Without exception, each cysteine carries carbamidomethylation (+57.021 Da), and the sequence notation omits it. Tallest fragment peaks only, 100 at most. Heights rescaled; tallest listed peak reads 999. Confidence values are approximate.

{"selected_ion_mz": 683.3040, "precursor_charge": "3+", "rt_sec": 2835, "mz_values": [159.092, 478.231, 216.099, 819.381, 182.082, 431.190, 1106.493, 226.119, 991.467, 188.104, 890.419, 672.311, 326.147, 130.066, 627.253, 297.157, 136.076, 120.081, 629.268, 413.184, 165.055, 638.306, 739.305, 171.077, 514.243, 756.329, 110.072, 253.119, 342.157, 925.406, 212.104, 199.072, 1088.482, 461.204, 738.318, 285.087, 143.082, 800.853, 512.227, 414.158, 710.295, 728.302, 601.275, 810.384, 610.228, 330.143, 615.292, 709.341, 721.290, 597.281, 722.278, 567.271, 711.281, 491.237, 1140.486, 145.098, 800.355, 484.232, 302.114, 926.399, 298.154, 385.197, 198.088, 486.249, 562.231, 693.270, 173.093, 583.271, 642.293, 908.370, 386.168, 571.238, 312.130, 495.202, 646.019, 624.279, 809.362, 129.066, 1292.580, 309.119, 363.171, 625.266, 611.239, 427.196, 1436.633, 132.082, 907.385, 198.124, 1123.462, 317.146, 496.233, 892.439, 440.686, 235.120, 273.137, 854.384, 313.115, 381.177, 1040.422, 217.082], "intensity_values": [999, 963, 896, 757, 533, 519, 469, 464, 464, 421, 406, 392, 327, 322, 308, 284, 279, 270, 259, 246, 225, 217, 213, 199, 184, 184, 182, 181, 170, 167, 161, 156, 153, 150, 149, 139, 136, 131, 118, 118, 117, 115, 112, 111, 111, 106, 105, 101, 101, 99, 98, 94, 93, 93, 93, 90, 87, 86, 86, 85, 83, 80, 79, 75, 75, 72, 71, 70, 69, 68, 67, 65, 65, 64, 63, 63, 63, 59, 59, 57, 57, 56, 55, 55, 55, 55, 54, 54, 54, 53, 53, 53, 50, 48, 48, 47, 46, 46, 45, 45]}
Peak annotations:
ion	m/z
y1	182.08
y2	253.12
y3	381.18
y4	478.23
y5	615.29
y6	672.31
y7	819.38
y8	890.42
y9	991.47
y9^2	496.23
y10	1106.49
y11	1292.58
y14^2	809.36
b2	216.10
b3	330.14
b4	431.19
b7	756.33
y4-NH3	461.20
y10-H2O	1088.48
y14-H2O^2	800.36
y14-NH3^2	800.85
b2-H2O	198.09
b2-NH3	199.07
b3-H2O	312.13
b3-NH3	313.12
b6-H2O	624.28
b6-NH3	625.27
b7-H2O	738.32
b7-NH3	739.31
b17-NH3^2	925.41
a2	188.10
int. TA-CO	145.10
int. TA	173.09
int. PQ-CO	198.12
int. PN	212.10
int. DT	217.08
int. PQ	226.12
int. HP	235.12
int. PQA	297.16
int. WD	302.11
int. TNT	317.15
int. PNN	326.15
int. FGH	342.16
int. NTPN	427.20
int. PNNW	512.23
int. PNNWD	627.25
int. PNNWDT	728.30
immonium H	110.07
immonium F	120.08
immonium Y	136.08
immonium W	159.09
Top hit: NTNTPNNWDTAFGHPQAY (confident, 99%)
Modified residues: none; Precursor error: +4.0 ppm; Matched intensity: 71%; Bond coverage: 14 of 17; Order taken from the database: N1-T2, P5-N7

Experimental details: Sample organism: Homo sapiens. The technique used to fragment the peptides was HCD.